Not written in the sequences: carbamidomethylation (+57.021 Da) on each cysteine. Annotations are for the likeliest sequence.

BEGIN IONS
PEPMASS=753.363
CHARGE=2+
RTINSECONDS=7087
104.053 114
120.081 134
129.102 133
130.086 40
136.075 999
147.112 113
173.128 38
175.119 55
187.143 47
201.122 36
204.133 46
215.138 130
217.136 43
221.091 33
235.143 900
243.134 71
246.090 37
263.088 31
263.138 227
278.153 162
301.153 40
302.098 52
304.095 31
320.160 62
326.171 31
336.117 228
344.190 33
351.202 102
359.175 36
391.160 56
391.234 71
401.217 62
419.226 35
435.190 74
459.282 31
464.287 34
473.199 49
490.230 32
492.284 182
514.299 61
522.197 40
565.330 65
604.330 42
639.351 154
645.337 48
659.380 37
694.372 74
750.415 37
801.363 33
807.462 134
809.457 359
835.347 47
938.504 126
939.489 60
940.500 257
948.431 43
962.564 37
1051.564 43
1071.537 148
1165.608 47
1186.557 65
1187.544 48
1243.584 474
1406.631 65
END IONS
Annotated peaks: 147.112 (y1) | 278.153 (y2) | 391.234 (y3) | 492.284 (y4) | 639.351 (y5) | 809.457 (y7) | 940.500 (y8) | 1071.537 (y9) | 1186.557 (y10) | 1243.584 (y11) | 263.138 (b2) | 320.160 (b3) | 435.190 (b4) | 129.102 (y1-H2O) | 130.086 (y1-NH3) | 235.143 (a2) | 187.143 (internal-TI-CO) | 215.138 (internal-TI) | 221.091 (internal-YG) | 263.088 (internal-MM) | 304.095 (internal-GDM) | 336.117 (internal-YGD) | 419.226 (internal-GLFT) | 104.053 (imm M) | 120.081 (imm F) | 136.075 (imm Y)
Hits:
* VYGDMMGLFTIMK, 0.99
Mods: none
Molecular formula: C68H108N14O18S3
Calculated mass: 1504.7128 Da
Explained intensity: 73%
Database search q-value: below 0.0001
Protein: Argininosuccinate lyase (argH, A0ABM5M037)
Taxon: Bacillus atrophaeus
Precursor neutral mass: 1504.711 Da
Stretches of unproven order: V1-Y2, G7-L8
Another precursor seems to contribute: ELLKHELVMNLMLETLFGK [z=3] - 204.133 (y2) | 243.134 (b2) | 351.202 (y3) | 464.287 (y4) | 565.330 (y5) | 694.372 (y6) | 750.415 (b6) | 807.462 (y7) | 938.504 (y8) | 962.564 (b8)

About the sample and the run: The sample is from Bacillus atrophaeus ATCC 9372. The sample: strain: ATCC 9372; material: spores; extract: SDS-PAGE single band, trypsin digest. Digestion enzyme: trypsin. Instrument used: Q Exactive HF.